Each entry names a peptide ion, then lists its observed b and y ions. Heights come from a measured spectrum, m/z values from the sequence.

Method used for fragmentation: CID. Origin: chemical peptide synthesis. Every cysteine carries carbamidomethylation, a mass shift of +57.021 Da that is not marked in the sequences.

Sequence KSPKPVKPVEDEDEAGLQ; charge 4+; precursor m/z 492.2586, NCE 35
147.076;8 = y1
157.097;1 = b3++
180.116;1 = b5+++
213.139;1 = b6+++
216.134;1 = b2
221.145;1 = b4++
255.838;1 = b7+++
260.160;2 = y2
269.671;1 = b5++
288.188;1 = b8+++
313.187;1 = b3
317.182;1 = y3
319.205;1 = b6++
321.211;1 = b9+++
364.225;1 = b10+++
383.253;1 = b7++
388.219;1 = y4
402.568;1 = b11+++
441.282;1 = b4
445.582;1 = b12+++
481.313;2 = b9++
483.924;15 = b13+++
517.262;1 = y5
526.939;5 = b14+++
538.335;1 = b5
545.835;2 = b10++
584.300;1 = y16+++
603.348;1 = b11++
613.311;2 = y17+++
632.289;1 = y6
637.403;1 = b6
665.312;3 = y12++
667.869;1 = b12++
725.383;1 = b13++
761.331;1 = y7
763.373;1 = y14++
765.498;1 = b7
789.904;4 = b14++
825.423;1 = b15++
827.420;1 = y15++
853.933;100 = b16++
875.947;1 = y16++
876.358;1 = y8
910.475;1 = b17++
919.463;1 = y17++
961.619;1 = b9
1005.401;1 = y9
1090.662;1 = b10
1201.522;1 = y11

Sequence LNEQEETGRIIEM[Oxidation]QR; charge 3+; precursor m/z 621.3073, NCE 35
175.119;1 = y1
228.134;9 = b2
290.131;1 = y4++
303.178;1 = y2
357.177;5 = b3
403.215;1 = y6++
450.213;6 = y3
481.266;2 = y7++
485.235;4 = b4
509.777;12 = y8++
529.249;8 = b9++
560.301;20 = y9++
579.255;15 = y4
585.791;9 = b10++
614.278;1 = b5
624.822;3 = y10++
642.333;3 = b11++
689.343;43 = y11++
692.340;8 = y5
706.854;2 = b12++
743.321;1 = b6
753.372;41 = y12++
780.372;1 = b13++
805.424;3 = y6
817.894;100 = y13++
844.368;1 = b7
844.401;1 = b14++
874.915;33 = y14++
961.525;1 = y7
1018.546;1 = y8
1057.491;1 = b9
1119.594;1 = y9
1170.575;1 = b10
1283.659;1 = b11
1412.702;1 = b12

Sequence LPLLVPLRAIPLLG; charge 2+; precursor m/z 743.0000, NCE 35
211.144;2 = b2
324.228;12 = b3
399.260;49 = y4
437.312;6 = b4
512.344;4 = y5
536.381;23 = b5
581.390;4 = y11++
592.400;14 = b11++
637.932;3 = y12++
648.942;45 = b12++
686.458;4 = y13++
705.484;41 = b13++
852.567;2 = y8
902.619;2 = b8
949.619;83 = y9
973.656;8 = b9
1048.688;22 = y10
1086.740;100 = b10
1161.772;6 = y11
1274.856;1 = y12

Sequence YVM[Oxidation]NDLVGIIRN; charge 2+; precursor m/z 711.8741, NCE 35
263.139;3 = b2
289.162;15 = y2
336.214;1 = y6++
402.246;46 = y3
410.174;9 = b3
450.269;1 = y8++
507.291;1 = y9++
515.330;15 = y4
524.217;3 = b4
572.352;100 = y5
580.808;24 = y10++
630.342;4 = y11++
639.244;12 = b5
645.847;57 = b11++
671.420;35 = y6
752.328;13 = b6
784.504;17 = y7
851.397;30 = b7
899.531;8 = y8
908.418;6 = b8
1013.574;21 = y9
1021.502;32 = b9
1134.586;16 = b10
1160.609;14 = y10
1259.678;1 = y11
1290.688;1 = b11

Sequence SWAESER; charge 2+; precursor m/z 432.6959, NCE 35
175.119;1 = y1
274.119;62 = b2
296.140;1 = y5++
304.162;2 = y2
345.156;8 = b3
389.180;4 = y6++
391.194;6 = y3
474.198;4 = b4
520.236;15 = y4
561.230;1 = b5
591.273;100 = y5
690.273;1 = b6
777.353;1 = y6